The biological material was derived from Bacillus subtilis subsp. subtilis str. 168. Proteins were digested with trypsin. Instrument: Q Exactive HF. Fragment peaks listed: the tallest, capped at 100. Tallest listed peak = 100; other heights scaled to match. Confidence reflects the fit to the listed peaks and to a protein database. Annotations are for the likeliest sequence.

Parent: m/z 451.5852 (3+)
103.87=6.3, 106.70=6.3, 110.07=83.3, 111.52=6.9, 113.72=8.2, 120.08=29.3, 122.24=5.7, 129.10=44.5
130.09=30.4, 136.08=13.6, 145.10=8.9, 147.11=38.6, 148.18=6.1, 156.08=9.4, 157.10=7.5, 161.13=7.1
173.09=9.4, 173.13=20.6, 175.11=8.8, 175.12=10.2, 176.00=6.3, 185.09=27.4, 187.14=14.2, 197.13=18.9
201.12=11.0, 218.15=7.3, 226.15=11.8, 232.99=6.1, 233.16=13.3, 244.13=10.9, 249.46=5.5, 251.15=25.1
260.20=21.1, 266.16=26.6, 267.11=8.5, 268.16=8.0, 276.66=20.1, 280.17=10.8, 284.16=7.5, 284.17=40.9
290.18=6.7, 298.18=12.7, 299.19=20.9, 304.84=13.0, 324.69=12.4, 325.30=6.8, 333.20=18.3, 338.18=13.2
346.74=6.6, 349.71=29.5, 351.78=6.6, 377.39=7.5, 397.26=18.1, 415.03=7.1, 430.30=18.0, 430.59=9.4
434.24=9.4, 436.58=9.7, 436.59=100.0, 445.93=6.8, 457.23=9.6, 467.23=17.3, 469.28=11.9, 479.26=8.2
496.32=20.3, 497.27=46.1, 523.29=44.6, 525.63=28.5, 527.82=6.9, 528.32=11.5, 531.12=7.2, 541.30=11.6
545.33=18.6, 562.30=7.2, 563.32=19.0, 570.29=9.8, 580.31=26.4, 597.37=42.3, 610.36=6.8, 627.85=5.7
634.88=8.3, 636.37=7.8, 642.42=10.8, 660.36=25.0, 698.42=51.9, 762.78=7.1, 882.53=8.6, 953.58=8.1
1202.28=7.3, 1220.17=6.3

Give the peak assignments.
y1 +K at 147.11; y2 +L at 260.20; y3²⁺ +I at 187.14; y4 +G at 430.30; y5 +D at 545.33; y6 +D at 660.36; b2 +SL at 201.12; b3 +H at 338.18; b4 +E at 467.23; b5 +L at 580.31; y1-H2O at 129.10; y1-NH3 at 130.09; b5-H2O at 562.30; a2 at 173.13; immonium H at 110.07

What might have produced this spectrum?
SLHELLDDGILK
Confidence in the match: almost certain, 99%

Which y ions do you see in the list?
y1, y2, y3, y4, y5 and y6.

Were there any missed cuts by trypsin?
Missed cleavages: none.

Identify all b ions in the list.
b2, b3, b4 and b5.

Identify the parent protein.
Replication termination protein (rtp, P0CI76), residues 60 to 71.